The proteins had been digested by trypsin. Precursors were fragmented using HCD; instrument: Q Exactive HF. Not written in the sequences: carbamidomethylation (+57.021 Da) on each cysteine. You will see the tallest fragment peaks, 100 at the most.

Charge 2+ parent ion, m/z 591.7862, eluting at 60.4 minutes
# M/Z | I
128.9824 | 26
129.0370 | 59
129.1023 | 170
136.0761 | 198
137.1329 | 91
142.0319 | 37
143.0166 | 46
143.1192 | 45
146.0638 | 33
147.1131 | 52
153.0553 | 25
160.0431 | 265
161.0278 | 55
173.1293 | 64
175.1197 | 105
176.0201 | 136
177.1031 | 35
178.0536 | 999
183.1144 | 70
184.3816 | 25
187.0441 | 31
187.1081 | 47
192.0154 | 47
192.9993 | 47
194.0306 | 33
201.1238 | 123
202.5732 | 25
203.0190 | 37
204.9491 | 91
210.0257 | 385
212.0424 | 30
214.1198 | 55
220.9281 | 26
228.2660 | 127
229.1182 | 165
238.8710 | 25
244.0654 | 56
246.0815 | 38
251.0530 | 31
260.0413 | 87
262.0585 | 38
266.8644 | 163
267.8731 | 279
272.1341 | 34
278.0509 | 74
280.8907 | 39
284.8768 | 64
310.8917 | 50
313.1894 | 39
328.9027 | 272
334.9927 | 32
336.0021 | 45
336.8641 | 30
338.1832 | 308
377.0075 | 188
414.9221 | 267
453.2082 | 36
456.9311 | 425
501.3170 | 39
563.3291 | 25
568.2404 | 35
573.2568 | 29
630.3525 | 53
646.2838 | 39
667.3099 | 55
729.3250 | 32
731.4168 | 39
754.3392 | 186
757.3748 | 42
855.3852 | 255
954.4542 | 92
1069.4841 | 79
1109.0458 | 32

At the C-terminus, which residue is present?
Residue: arginine (R).

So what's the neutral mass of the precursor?
Taking the proton mass 1.00728 off the m/z and then multiplying by 2 gives 1181.558 Da.

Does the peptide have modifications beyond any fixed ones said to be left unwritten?
No, there is none to report.

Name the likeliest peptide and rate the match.
LDVTSVDDYR
ID confidence: confident
Other contenders: none

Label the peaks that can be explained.
136.08 = Imm-Y, 175.12 = y1, 201.12 = a2, 229.12 = b2, 338.18 = y2, 453.21 = y3, 568.24 = y4, 667.31 = y5, 754.34 = y6, 855.39 = y7, 954.45 = y8, 1069.48 = y9

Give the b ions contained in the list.
b2.

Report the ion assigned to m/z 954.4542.
m/z 954.4542 corresponds to y8, i.e. the last 8 residues (VTSVDDYR), charge 1+.